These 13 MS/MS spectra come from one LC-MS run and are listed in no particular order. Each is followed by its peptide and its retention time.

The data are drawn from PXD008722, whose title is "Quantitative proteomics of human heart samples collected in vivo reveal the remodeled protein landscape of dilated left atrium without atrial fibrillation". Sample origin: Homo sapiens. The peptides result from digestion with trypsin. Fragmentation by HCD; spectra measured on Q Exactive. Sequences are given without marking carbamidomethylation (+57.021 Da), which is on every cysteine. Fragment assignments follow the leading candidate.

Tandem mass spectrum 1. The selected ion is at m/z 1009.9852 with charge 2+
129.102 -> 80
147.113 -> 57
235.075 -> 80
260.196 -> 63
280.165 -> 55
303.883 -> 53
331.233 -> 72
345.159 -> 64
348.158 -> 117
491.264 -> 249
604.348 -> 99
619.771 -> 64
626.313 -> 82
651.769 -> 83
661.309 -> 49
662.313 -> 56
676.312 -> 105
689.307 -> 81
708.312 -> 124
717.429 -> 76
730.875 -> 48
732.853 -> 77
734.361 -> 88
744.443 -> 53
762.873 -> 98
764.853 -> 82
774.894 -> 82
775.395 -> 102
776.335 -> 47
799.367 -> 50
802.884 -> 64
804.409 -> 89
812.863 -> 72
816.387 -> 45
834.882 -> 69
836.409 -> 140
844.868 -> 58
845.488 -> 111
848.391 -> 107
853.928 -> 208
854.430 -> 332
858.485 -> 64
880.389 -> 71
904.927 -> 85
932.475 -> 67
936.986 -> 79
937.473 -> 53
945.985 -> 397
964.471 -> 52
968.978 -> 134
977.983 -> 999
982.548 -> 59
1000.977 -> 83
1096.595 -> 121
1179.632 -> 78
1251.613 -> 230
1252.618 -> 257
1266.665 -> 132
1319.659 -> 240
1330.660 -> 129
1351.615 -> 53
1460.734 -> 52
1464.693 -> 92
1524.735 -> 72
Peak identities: 147.113 (y(1)+ +K), 260.196 (y(2)+ +L), 331.233 (y(3)+ +A), 491.264 (y(4)+ +C), 604.348 (y(5)+ +I), 717.429 (y(6)+ +L), 845.488 (y(8)+ +GA), 982.548 (y(9)+ +H), 1096.595 (y(11)+ +GG), 1330.660 (y(13)+ +SM(+15.99)), 734.361 (y(14)++ +H), 1524.735 (y(15)+ +G), 762.873 (y(15)++), 836.409 (y(16)++ +F), 235.075 (b(2)+ +M(+15.99)S), 348.158 (b(3)+ +I), 689.307 (b(6)+ +FGH), 776.335 (b(7)+ +S), 651.769 (b(13)++), 708.312 (b(14)++ +L), 764.853 (b(15)++ +I), 844.868 (b(16)++ +C), 880.389 (b(17)++ +A), 129.102 (y(1)-H2O+), 1179.632 (y(12)-CH4SO+), 1266.665 (y(13)-CH4SO+), 1460.734 (y(15)-CH4SO+), 730.875 (y(15)-CH4SO++), 804.409 (y(16)-CH4SO++), 1351.615 (b(14)-CH4SO+), 1464.693 (b(15)-CH4SO+), 661.309 (a(6)+), 977.983 (parent-CH4SO++), 1000.977 (parent-H2O++), 345.159 (internal ICA)
Best hit: M(+15.99)SIFGHSM(+15.99)GGHGALICALK
How sure: 0.99
Other candidates: -
RT (min): 34.4

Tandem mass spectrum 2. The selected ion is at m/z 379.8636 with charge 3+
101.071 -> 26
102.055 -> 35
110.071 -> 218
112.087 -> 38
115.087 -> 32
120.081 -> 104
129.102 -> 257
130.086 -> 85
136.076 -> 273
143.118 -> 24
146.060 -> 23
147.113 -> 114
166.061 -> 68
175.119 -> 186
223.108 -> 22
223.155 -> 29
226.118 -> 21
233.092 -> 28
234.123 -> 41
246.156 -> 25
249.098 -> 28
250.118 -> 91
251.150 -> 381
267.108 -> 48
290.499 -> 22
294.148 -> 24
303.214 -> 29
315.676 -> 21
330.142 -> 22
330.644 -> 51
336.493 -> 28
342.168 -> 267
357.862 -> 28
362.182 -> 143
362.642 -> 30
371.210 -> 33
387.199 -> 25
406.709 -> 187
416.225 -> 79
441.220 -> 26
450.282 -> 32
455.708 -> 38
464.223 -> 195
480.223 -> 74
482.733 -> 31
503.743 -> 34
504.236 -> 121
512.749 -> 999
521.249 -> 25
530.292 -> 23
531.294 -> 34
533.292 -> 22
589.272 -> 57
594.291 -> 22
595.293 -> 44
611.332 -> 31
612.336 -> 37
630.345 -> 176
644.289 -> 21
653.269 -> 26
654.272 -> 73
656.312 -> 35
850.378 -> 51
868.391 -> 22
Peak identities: 175.119 (y(1)+ +R), 441.220 (y(3)+ +HE), 656.312 (y(5)+ +SQ), 406.709 (y(6)++ +R), 464.223 (y(7)++ +D), 512.749 (y(8)++ +P), 342.168 (y(8)+++), 455.708 (y(7)-NH3++), 503.743 (y(8)-H2O++), 504.236 (y(8)-NH3++), 101.071 (immonium Q), 102.055 (immonium E), 110.071 (immonium H), 112.087 (immonium R-NH3)
Best hit: LPDRSQHER
How sure: 0.99
Other candidates: -
RT (min): 5.4

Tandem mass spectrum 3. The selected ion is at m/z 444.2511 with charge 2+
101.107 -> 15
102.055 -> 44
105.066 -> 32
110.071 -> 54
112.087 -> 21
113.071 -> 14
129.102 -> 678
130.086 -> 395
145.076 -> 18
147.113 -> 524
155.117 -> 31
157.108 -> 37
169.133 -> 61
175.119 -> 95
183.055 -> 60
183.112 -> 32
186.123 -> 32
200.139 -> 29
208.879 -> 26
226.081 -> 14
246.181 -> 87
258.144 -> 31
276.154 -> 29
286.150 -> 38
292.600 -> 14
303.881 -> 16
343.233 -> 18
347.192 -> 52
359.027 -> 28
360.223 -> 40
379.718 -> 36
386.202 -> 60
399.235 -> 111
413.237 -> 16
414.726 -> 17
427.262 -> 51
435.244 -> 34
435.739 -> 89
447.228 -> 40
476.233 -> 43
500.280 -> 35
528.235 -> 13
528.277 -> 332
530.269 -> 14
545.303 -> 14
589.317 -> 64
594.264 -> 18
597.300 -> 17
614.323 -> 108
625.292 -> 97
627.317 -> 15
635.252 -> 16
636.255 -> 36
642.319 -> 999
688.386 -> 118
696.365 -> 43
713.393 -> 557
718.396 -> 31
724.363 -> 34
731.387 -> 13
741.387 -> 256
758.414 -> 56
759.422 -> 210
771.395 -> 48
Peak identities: 147.113 (y(1)+ +K), 246.181 (y(2)+ +V), 360.223 (y(3)+ +N), 731.387 (y(6)+ +ELE), 286.150 (b(2)+ +RE), 399.235 (b(3)+ +L), 528.277 (b(4)+ +E), 642.319 (b(5)+ +N), 741.387 (b(6)+ +V), 129.102 (y(1)-H2O+), 130.086 (y(1)-NH3+), 625.292 (b(5)-NH3+), 724.363 (b(6)-NH3+), 500.280 (a(4)+), 614.323 (a(5)+), 713.393 (a(6)+), 435.244 (parent-H2O++), 435.739 (parent-NH3++), 101.107 (immonium K), 102.055 (immonium E), 112.087 (immonium R-NH3)
Best hit: RELENVK
How sure: 0.99
Other candidates: -
RT (min): 7.0

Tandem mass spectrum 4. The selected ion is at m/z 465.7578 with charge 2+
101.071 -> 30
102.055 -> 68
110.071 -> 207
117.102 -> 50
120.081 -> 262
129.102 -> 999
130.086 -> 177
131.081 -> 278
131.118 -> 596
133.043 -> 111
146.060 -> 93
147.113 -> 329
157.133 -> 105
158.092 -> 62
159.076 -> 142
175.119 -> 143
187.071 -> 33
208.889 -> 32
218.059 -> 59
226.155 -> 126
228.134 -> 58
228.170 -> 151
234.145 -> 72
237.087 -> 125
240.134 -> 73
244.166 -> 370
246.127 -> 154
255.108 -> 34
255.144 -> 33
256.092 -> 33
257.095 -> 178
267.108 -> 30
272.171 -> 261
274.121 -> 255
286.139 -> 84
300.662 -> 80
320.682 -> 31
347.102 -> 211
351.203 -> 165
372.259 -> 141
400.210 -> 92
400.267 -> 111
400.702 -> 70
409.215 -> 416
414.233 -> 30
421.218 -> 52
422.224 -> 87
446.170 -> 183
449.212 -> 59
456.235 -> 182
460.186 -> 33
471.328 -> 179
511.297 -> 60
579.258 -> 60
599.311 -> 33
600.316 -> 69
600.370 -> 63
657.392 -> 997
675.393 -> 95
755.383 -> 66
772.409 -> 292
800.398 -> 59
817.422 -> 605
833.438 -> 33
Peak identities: 147.113 (y(1)+ +K), 244.166 (y(2)+ +P), 372.259 (y(3)+ +K), 471.328 (y(4)+ +V), 600.370 (y(5)+ +E), 657.392 (y(6)+ +G), 817.422 (y(7)+ +C), 409.215 (y(7)++), 274.121 (b(2)+ +LC), 460.186 (b(4)+ +GE), 129.102 (y(1)-H2O+), 130.086 (y(1)-NH3+), 226.155 (y(2)-H2O+), 800.398 (y(7)-NH3+), 400.210 (y(7)-H2O++), 400.702 (y(7)-NH3++), 246.127 (a(2)+), 286.139 (internal GEV), 347.102 (internal CGE), 414.233 (internal GEVK), 446.170 (internal CGEV), 102.055 (immonium E), 133.043 (immonium C(cam))
Best hit: LCGEVKPK
How sure: 0.99
Other candidates: -
RT (min): 7.6

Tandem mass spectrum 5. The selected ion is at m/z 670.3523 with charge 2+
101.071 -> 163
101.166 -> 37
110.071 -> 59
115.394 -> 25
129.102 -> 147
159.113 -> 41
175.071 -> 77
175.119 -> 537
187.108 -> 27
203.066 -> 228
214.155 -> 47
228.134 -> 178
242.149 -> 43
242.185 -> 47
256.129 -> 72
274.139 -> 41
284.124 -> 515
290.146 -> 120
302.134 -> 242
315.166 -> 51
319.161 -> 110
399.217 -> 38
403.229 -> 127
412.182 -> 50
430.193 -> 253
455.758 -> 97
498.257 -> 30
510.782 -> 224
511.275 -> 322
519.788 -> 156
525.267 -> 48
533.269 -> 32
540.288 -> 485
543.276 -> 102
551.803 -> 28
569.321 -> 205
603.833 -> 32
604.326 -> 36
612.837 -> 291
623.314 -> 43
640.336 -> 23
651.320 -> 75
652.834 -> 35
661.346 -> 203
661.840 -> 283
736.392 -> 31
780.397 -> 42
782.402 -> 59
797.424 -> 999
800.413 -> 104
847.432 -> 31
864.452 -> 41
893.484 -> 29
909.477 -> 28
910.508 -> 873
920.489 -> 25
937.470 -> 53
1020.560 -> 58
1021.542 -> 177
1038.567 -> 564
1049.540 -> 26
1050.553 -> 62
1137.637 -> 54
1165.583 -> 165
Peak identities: 175.119 (y(1)+ +R), 290.146 (y(2)+ +D), 403.229 (y(3)+ +L), 540.288 (y(4)+ +H), 797.424 (y(6)+ +KE), 399.217 (y(6)++), 910.508 (y(7)+ +L), 455.758 (y(7)++), 1038.567 (y(8)+ +Q), 519.788 (y(8)++), 1137.637 (y(9)+ +V), 569.321 (y(9)++), 612.837 (y(10)++ +S), 203.066 (b(2)+ +DS), 302.134 (b(3)+ +V), 430.193 (b(4)+ +Q), 543.276 (b(5)+ +L), 800.413 (b(7)+ +KE), 937.470 (b(8)+ +H), 1050.553 (b(9)+ +L), 1165.583 (b(10)+ +D), 651.320 (y(5)-H2O+), 780.397 (y(6)-NH3+), 893.484 (y(7)-NH3+), 1020.560 (y(8)-H2O+), 1021.542 (y(8)-NH3+), 510.782 (y(8)-H2O++), 511.275 (y(8)-NH3++), 603.833 (y(10)-H2O++), 604.326 (y(10)-NH3++), 284.124 (b(3)-H2O+), 412.182 (b(4)-H2O+), 525.267 (b(5)-H2O+), 782.402 (b(7)-H2O+), 175.071 (a(2)+), 274.139 (a(3)+), 909.477 (a(8)+), 661.346 (parent-H2O++), 661.840 (parent-NH3++), 159.113 (internal SV-CO), 187.108 (internal SV), 214.155 (internal QL-CO), 228.134 (internal VQ), 242.149 (internal QL), 242.185 (internal LK), 315.166 (internal SVQ), 101.071 (immonium Q), 110.071 (immonium H)
Best hit: DSVQLKEHLDR
How sure: 0.99
Other candidates: -
RT (min): 16.8

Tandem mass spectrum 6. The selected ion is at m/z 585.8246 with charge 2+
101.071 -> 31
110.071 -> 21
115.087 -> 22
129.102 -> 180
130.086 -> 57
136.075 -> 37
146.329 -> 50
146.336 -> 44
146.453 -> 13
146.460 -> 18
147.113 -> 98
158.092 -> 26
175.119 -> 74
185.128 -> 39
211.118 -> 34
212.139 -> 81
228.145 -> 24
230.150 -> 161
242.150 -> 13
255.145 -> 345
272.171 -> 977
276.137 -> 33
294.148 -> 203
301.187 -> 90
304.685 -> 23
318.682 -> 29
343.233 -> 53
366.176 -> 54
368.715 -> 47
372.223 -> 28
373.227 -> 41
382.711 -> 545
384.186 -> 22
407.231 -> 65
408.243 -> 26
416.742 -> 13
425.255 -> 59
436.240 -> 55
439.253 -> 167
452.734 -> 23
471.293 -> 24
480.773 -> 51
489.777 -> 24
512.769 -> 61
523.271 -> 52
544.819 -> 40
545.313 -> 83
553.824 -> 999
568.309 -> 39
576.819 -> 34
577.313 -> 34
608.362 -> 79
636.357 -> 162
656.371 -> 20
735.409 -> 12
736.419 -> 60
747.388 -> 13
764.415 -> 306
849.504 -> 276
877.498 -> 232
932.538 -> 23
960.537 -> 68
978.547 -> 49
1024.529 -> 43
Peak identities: 147.113 (y(1)+ +K), 294.148 (y(2)+ +M(+15.99)), 407.231 (y(3)+ +I), 735.409 (y(6)+ +SIQ), 228.145 (b(2)+ +AR), 436.240 (b(4)+ +AH), 523.271 (b(5)+ +S), 636.357 (b(6)+ +I), 318.682 (b(6)++), 764.415 (b(7)+ +Q), 382.711 (b(7)++), 877.498 (b(8)+ +I), 439.253 (b(8)++), 1024.529 (b(9)+ +M(+15.99)), 512.769 (b(9)++), 129.102 (y(1)-H2O+), 130.086 (y(1)-NH3+), 230.150 (y(2)-CH4SO+), 276.137 (y(2)-H2O+), 343.233 (y(3)-CH4SO+), 471.293 (y(4)-CH4SO+), 211.118 (b(2)-NH3+), 747.388 (b(7)-NH3+), 960.537 (b(9)-CH4SO+), 408.243 (a(4)+), 608.362 (a(6)+), 736.419 (a(7)+), 849.504 (a(8)+), 553.824 (parent-CH4SO++), 576.819 (parent-H2O++), 577.313 (parent-NH3++), 101.071 (immonium Q), 110.071 (immonium H)
Best hit: ARAHSIQIM(+15.99)K
How sure: 0.99
Other candidates: -
RT (min): 8.7

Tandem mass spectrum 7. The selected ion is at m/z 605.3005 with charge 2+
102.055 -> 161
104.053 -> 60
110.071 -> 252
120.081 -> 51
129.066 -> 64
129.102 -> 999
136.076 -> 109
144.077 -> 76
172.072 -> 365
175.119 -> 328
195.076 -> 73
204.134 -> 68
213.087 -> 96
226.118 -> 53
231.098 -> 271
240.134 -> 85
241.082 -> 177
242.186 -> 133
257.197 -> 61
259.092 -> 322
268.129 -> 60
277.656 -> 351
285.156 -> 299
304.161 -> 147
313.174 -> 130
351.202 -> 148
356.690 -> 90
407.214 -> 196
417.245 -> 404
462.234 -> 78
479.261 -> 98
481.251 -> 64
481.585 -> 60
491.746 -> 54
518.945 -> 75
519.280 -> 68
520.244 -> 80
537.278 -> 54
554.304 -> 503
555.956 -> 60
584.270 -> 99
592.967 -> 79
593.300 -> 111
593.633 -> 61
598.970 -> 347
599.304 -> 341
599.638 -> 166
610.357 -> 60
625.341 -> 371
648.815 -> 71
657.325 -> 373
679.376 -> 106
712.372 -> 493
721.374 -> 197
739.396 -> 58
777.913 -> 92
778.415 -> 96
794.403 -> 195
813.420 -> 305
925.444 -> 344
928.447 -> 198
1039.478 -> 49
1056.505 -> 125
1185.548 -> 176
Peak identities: 204.134 (y(2)+ +GK), 351.202 (y(3)+ +F), 479.261 (y(4)+ +Q), 679.376 (y(6)+ +TV), 794.403 (y(7)+ +D), 925.444 (y(8)+ +M), 172.072 (b(2)+ +NG), 285.156 (b(3)+ +I), 129.102 (y(1)-H2O+), 462.234 (y(4)-NH3+), 268.129 (b(3)-NH3+), 144.077 (a(2)+), 104.053 (immonium M), 120.081 (immonium F)
Best hit: NGIMDTVQFGK
How sure: 0.99
Other candidates: -
RT (min): 39.4

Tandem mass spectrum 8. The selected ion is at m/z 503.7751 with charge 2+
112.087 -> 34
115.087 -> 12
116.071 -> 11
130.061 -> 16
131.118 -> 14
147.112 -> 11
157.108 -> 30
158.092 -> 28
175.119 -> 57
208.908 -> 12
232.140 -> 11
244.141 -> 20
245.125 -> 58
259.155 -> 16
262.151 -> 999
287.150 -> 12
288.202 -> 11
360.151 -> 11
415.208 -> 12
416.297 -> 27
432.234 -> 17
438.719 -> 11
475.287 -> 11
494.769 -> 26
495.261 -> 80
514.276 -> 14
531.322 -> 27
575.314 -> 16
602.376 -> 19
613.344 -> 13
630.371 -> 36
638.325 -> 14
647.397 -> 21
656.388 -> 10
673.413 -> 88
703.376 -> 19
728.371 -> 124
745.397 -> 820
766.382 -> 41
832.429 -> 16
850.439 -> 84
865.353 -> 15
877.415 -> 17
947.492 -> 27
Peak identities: 175.119 (y(1)+ +R), 262.151 (y(2)+ +S), 575.314 (y(5)+ +VVD), 703.376 (y(6)+ +Q), 850.439 (y(7)+ +F), 432.234 (b(3)+ +RFQ), 630.371 (b(5)+ +VV), 745.397 (b(6)+ +D), 832.429 (b(7)+ +S), 157.108 (y(1)-H2O+), 158.092 (y(1)-NH3+), 244.141 (y(2)-H2O+), 245.125 (y(2)-NH3+), 360.151 (y(3)-NH3+), 287.150 (b(2)-NH3+), 415.208 (b(3)-NH3+), 514.276 (b(4)-NH3+), 613.344 (b(5)-NH3+), 728.371 (b(6)-NH3+), 602.376 (a(5)+), 494.769 (parent-H2O++), 495.261 (parent-NH3++), 112.087 (immonium R-NH3)
Best hit: RFQVVDSR
How sure: 0.99
Other candidates: -
RT (min): 14.7

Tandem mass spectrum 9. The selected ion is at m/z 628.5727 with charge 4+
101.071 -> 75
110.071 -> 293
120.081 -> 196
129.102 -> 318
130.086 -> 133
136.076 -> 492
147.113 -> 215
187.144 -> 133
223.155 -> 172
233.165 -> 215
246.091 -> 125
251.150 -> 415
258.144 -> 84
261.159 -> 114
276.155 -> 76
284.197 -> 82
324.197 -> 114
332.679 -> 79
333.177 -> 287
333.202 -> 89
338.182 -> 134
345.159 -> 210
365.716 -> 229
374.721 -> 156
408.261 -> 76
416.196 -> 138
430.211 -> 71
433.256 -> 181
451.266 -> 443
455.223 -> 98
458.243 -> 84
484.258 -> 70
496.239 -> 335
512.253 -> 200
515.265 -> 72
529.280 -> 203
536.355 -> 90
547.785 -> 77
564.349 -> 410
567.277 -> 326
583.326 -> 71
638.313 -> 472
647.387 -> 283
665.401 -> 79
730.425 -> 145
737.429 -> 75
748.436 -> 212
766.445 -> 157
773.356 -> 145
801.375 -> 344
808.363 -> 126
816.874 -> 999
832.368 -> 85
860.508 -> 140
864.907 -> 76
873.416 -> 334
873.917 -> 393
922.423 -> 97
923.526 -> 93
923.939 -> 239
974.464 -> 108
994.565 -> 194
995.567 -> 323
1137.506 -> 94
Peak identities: 147.113 (y(1)+ +K), 276.155 (y(2)+ +E), 333.177 (y(3)+ +G), 496.239 (y(4)+ +Y), 567.277 (y(5)+ +A), 638.313 (y(6)+ +A), 801.375 (y(7)+ +Y), 773.356 (y(13)++), 816.874 (y(14)++ +S), 873.416 (y(15)++ +L), 923.939 (y(16)++ +T), 974.464 (y(17)++ +T), 251.150 (b(2)+ +HL), 338.182 (b(3)+ +S), 451.266 (b(4)+ +L), 564.349 (b(5)+ +L), 665.401 (b(6)+ +T), 333.202 (b(6)++), 766.445 (b(7)+ +T), 129.102 (y(1)-H2O+), 130.086 (y(1)-NH3+), 258.144 (y(2)-H2O+), 808.363 (y(14)-NH3++), 864.907 (y(15)-NH3++), 433.256 (b(4)-H2O+), 647.387 (b(6)-H2O+), 324.197 (b(6)-H2O++), 748.436 (b(7)-H2O+), 374.721 (b(7)-H2O++), 223.155 (a(2)+), 536.355 (a(5)+), 101.071 (immonium Q), 110.071 (immonium H), 136.076 (immonium Y), 873.917 (y(15)++ iso1)
Best hit: HLSLLTTLSNRVCSQYAAYGEK
How sure: 0.99
Other candidates: -
RT (min): 47.0

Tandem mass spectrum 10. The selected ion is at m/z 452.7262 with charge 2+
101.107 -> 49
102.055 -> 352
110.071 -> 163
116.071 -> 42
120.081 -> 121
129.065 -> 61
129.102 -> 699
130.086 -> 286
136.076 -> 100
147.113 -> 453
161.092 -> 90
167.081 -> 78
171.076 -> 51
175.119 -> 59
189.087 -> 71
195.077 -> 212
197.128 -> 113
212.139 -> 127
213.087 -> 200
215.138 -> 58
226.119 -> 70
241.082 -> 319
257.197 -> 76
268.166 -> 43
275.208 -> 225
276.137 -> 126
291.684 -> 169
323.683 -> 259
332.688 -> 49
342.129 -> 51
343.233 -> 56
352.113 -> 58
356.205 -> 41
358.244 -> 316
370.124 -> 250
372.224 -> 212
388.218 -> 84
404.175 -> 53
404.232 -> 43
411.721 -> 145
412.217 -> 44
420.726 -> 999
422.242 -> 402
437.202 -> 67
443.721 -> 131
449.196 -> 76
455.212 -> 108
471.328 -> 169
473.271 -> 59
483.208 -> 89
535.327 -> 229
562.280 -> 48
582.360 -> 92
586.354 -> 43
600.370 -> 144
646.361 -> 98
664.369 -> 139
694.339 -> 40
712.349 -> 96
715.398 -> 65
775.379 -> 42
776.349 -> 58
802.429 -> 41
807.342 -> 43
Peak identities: 147.113 (y(1)+ +K), 275.208 (y(2)+ +K), 422.242 (y(3)+ +M(+15.99)), 535.327 (y(4)+ +I), 268.166 (y(4)++), 664.369 (y(5)+ +E), 332.688 (y(5)++), 241.082 (b(2)+ +(-17.03)-QE), 370.124 (b(3)+ +E), 483.208 (b(4)+ +I), 129.102 (y(1)-H2O+), 130.086 (y(1)-NH3+), 257.197 (y(2)-H2O+), 358.244 (y(3)-CH4SO+), 404.232 (y(3)-H2O+), 471.328 (y(4)-CH4SO+), 600.370 (y(5)-CH4SO+), 646.361 (y(5)-H2O+), 323.683 (y(5)-H2O++), 352.113 (b(3)-H2O+), 694.339 (b(6)-CH4SO+), 213.087 (a(2)+), 342.129 (a(3)+), 455.212 (a(4)+), 420.726 (parent-CH4SO++), 443.721 (parent-H2O++), 101.107 (immonium K), 102.055 (immonium E)
Best hit: (-17.03)-QEEIM(+15.99)KK
How sure: 0.99
Other candidates: -
RT (min): 9.4

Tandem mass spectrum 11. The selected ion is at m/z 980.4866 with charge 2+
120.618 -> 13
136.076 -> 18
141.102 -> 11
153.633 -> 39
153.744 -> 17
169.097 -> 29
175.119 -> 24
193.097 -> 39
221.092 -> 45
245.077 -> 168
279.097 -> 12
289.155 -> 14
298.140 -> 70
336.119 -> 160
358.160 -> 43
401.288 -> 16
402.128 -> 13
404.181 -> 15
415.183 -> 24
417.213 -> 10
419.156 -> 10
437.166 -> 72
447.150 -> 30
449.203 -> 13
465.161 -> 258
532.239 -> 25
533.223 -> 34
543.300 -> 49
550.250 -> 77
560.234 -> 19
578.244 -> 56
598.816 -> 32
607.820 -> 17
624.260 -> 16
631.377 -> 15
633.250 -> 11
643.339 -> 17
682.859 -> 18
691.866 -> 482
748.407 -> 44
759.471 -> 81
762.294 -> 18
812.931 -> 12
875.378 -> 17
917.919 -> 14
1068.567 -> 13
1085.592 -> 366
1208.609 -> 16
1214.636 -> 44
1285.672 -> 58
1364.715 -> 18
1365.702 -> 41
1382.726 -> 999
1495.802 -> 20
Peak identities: 175.119 (y(1)+ +R), 401.288 (y(3)+ +IL), 631.377 (y(5)+ +TE), 759.471 (y(6)+ +K), 1085.592 (y(9)+ +PND), 543.300 (y(9)++), 1214.636 (y(10)+ +E), 607.820 (y(10)++), 1285.672 (y(11)+ +A), 643.339 (y(11)++), 1382.726 (y(12)+ +P), 691.866 (y(12)++), 1495.802 (y(13)+ +I), 748.407 (y(13)++), 812.931 (y(14)++ +E), 221.092 (b(2)+ +GY), 336.119 (b(3)+ +D), 465.161 (b(4)+ +E), 578.244 (b(5)+ +I), 875.378 (b(8)+ +PAE), 1068.567 (y(9)-NH3+), 598.816 (y(10)-H2O++), 1364.715 (y(12)-H2O+), 1365.702 (y(12)-NH3+), 682.859 (y(12)-H2O++), 447.150 (b(4)-H2O+), 560.234 (b(5)-H2O+), 193.097 (a(2)+), 437.166 (a(4)+), 550.250 (a(5)+), 141.102 (internal PA-CO), 169.097 (internal PA), 245.077 (internal DE), 279.097 (internal YD), 298.140 (internal PAE), 358.160 (internal DEI), 624.260 (internal PAEPND), 136.076 (immonium Y)
Best hit: GYDEIPAEPNDKTEILR
How sure: 0.99
Other candidates: -
RT (min): 34.8

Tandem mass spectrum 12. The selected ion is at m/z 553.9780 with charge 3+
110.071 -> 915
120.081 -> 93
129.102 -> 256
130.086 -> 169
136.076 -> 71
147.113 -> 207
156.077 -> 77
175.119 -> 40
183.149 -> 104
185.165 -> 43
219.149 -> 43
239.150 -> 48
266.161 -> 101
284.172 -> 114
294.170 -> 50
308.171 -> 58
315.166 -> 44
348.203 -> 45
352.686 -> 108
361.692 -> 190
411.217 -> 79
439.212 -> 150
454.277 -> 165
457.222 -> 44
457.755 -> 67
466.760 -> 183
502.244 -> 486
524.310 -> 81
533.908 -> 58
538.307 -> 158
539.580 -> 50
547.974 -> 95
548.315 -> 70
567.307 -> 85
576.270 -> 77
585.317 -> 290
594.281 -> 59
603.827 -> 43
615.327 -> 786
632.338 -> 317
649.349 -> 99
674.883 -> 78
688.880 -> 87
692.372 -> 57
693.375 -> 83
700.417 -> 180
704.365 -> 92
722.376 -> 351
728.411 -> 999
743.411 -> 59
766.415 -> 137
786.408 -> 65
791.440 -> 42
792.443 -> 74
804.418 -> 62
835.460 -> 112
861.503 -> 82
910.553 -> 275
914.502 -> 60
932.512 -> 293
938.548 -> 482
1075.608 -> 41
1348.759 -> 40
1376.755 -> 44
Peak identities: 147.113 (y(1)+ +K), 284.172 (y(2)+ +H), 454.277 (y(4)+ +GL), 585.317 (y(5)+ +M), 722.376 (y(6)+ +H), 361.692 (y(6)++), 835.460 (y(7)+ +L), 932.512 (y(8)+ +P), 466.760 (y(8)++), 502.244 (b(4)+), 615.327 (b(5)+ +L), 308.171 (b(5)++), 728.411 (b(6)+ +L), 938.548 (b(8)+ +PL), 1075.608 (b(9)+ +H), 538.307 (b(9)++), 603.827 (b(10)++ +M), 632.338 (b(11)++ +G), 1376.755 (b(12)+ +L), 688.880 (b(12)++), 129.102 (y(1)-H2O+), 130.086 (y(1)-NH3+), 266.161 (y(2)-H2O+), 239.150 (b(2)-NH3+), 120.081 (b(2)-NH3++), 700.417 (a(6)+), 910.553 (a(8)+), 1348.759 (a(12)+), 547.974 (parent-H2O+++), 348.203 (internal PLH), 439.212 (internal LHMG), 649.349 (internal PLHMGL), 110.071 (immonium H)
Best hit: VRMDLLPLHMGLHK
How sure: 0.99
Other candidates: -
RT (min): 39.8

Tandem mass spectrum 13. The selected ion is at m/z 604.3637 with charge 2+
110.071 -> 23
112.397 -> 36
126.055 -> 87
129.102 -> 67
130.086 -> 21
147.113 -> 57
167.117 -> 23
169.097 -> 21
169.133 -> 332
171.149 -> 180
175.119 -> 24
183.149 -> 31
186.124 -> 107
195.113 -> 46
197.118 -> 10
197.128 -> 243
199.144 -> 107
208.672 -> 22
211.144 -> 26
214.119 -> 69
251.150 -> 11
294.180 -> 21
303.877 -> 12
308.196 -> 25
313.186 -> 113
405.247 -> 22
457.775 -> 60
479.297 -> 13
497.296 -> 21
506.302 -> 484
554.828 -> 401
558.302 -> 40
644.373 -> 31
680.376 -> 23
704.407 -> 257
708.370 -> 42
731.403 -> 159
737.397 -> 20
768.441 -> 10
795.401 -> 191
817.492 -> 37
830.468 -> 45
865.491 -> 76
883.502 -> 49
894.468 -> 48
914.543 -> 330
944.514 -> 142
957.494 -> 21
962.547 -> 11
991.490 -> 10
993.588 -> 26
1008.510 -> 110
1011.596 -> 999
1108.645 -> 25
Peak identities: 147.113 (y(1)+ +K), 479.297 (y(4)+ +FGK), 704.407 (y(6)+ +PQ), 817.492 (y(7)+ +L), 914.543 (y(8)+ +P), 457.775 (y(8)++), 1011.596 (y(9)+ +P), 506.302 (y(9)++), 1108.645 (y(10)+ +P), 554.828 (y(10)++), 197.128 (b(2)+ +VP), 294.180 (b(3)+ +P), 129.102 (y(1)-H2O+), 130.086 (y(1)-NH3+), 169.133 (a(2)+), 167.117 (internal PP-CO), 183.149 (internal PL-CO), 186.124 (internal GK), 195.113 (internal PP), 211.144 (internal PL), 308.196 (internal PPL), 405.247 (internal PPPL), 558.302 (internal PQFGK), 680.376 (internal PPLPQF)
Best hit: VPPPLPQFGKK
How sure: 0.99
Other candidates: -
Apparently also in the isolation window: VVNVSSIM(+15.99)SVR (2+), giving 175.119 (y(1)+), 199.144 (b(2)+), 313.186 (b(3)+), 708.370 (y(6)+), 795.401 (y(7)+), 894.468 (y(8)+), 1008.510 (y(9)+)
RT (min): 28.8